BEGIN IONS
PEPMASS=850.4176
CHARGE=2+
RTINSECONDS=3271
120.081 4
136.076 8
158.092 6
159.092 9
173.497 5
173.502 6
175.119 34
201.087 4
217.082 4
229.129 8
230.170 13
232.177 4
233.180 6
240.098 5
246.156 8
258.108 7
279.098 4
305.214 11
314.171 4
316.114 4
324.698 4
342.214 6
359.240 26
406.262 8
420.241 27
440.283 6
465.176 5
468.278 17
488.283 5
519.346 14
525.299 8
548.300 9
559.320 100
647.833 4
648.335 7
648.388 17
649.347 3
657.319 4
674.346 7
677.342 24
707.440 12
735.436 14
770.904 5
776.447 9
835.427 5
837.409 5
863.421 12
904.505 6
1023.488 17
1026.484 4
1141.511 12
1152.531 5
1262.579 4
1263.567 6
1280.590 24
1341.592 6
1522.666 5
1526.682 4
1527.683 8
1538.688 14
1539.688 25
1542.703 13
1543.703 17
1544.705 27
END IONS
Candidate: [TMTpro]-DQEWYDAEIAR (prob. 99%)
PTMs: a TMTpro tag on the N-terminus; Theoretical neutral mass: 1698.8174 Da; Mass error: +1.9 ppm; Matched intensity: 60%; Bonds covered: 10 of 10; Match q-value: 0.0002; Precursor neutral mass: 1698.821 Da; Residues whose order the peaks leave open: none
Fragment ions: immonium Y (136.076); y1-NH3 (158.092); immonium W (159.092); y1 (175.119); int. AE (201.087); y2-NH3 (229.129); int. QE-H2O (240.098); y2 (246.156); int. QE (258.108); int. YD (279.098); cleaved tag (305.214); int. AEI (314.171); int. DAE (316.114); y3-NH3 (342.214); y3 (359.240); b1 (420.241); int. WYD (465.176); y4 (488.283); b2 (548.300); y5 (559.320); a3 (649.347); y6-NH3 (657.319); y6 (674.346); b3 (677.342); a4 (835.427); y7 (837.409); b4 (863.421); y8 (1023.488); b5 (1026.484); b6 (1141.511); y9 (1152.531); y10-H2O (1262.579); y10-NH3 (1263.567); y10 (1280.590); b8 (1341.592)

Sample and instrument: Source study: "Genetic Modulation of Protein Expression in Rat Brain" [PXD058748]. The material is from Rattus norvegicus. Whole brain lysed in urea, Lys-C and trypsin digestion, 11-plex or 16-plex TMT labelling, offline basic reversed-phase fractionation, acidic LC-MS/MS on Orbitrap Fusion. Recorded for this sample: material: whole brain. Enzymatic digestion was performed using trypsin. Spectra from Orbitrap Fusion, fragmentation method HCD.